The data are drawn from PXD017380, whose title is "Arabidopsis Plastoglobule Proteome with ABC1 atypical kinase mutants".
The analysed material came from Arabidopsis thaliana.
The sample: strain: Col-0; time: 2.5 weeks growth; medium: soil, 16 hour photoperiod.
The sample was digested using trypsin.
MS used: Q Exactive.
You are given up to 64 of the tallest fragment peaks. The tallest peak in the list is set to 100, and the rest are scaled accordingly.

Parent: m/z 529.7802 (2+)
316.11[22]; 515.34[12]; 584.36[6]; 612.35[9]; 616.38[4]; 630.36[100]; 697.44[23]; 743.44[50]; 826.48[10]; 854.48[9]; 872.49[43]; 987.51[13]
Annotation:
316.11 b3
515.34 y4
612.35 y5-H2O
630.36 y5
743.44 y6
854.48 y7-H2O
872.49 y7
987.51 y8
Peptide candidates:
#1 ADEIS[+27.9949]NIIR | highly likely, 90%
Elemental formula: C44H75N13O17
Intensity explained: 86%
Source protein: ATP synthase subunit alpha, chloroplastic (atpA, P56757)
Protein positions: 6-14
Protein's organism: Arabidopsis thaliana
Precursor neutral mass: 1057.546 Da
Residues whose order the peaks leave open: N6-R9